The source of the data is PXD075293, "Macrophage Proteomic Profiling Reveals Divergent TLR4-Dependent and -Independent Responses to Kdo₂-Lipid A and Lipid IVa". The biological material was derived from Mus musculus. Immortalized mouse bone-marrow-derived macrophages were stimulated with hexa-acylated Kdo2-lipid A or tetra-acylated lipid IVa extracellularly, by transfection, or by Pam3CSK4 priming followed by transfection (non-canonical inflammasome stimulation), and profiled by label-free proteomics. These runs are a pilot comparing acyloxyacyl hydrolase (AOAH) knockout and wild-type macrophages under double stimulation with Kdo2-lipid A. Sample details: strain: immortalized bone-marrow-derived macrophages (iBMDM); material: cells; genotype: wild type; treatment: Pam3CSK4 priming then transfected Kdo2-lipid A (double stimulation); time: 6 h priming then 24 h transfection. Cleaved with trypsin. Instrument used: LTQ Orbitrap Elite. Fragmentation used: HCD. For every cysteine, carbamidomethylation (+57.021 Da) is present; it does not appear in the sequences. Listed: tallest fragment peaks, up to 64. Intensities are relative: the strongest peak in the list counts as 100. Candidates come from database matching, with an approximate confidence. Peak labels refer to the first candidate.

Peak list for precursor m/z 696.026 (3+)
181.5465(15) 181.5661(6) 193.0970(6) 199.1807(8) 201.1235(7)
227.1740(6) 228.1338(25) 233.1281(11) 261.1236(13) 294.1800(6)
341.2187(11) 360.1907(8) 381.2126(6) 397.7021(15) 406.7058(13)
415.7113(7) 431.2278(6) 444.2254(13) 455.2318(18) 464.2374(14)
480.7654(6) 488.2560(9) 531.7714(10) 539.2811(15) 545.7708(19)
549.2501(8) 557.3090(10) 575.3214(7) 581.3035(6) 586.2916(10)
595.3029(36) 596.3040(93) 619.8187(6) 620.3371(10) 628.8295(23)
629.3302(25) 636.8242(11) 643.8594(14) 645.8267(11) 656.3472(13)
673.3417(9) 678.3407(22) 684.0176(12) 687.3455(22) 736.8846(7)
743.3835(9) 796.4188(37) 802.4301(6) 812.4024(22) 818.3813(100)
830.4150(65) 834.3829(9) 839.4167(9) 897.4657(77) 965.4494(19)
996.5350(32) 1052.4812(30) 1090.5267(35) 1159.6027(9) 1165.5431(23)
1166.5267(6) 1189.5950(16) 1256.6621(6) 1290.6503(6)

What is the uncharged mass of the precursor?
It comes to 2085.056 Da, via (m/z − 1.00728) × 3.

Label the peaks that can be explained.
596.3040,y(6)
897.4657,y(9)
830.4150,b(8)
796.4188,y(8)
595.3029,b(11)^2+
1090.5267,b(10)
996.5350,y(10)
629.3302,y(12)^2+ M+1
628.8295,y(12)^2+
678.3407,y(7)-NH3
687.3455,b(13)-H2O^2+
812.4024,b(8)-H2O
545.7708,b(10)^2+
455.2318,b(9)-H2O^2+
1189.5950,b(11)
539.2811,y(5)
464.2374,b(9)^2+
656.3472,b(6)
406.7058,b(8)-H2O^2+
261.1236,PY internal
233.1281,PY-CO internal
636.8242,b(12)-H2O^2+
645.8267,b(12)^2+
586.2916,b(11)-H2O^2+
488.2560,b(4)
1159.6027,y(11)
743.3835,b(7)
360.1907,PYV internal
736.8846,b(14)-H2O^2+
201.1235,VT internal
415.7113,b(8)^2+
381.2126,y(3)
619.8187,y(12)-H2O^2+
1256.6621,y(12)
294.1800,y(2)
1290.6503,b(12)

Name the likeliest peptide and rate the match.
RPSFPASSPYVTTVGGTSFK - 99%

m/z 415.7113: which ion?
The peak at m/z 415.7113 is b(8)^2+: the first 8 residues (RPSFPASS), charge 2+.

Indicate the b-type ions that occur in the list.
b4, b6, b7, b8, b9, b10, b11 and b12.

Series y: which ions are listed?
y2, y3, y5, y6, y8, y9, y10, y11 and y12.

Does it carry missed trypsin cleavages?
No, none.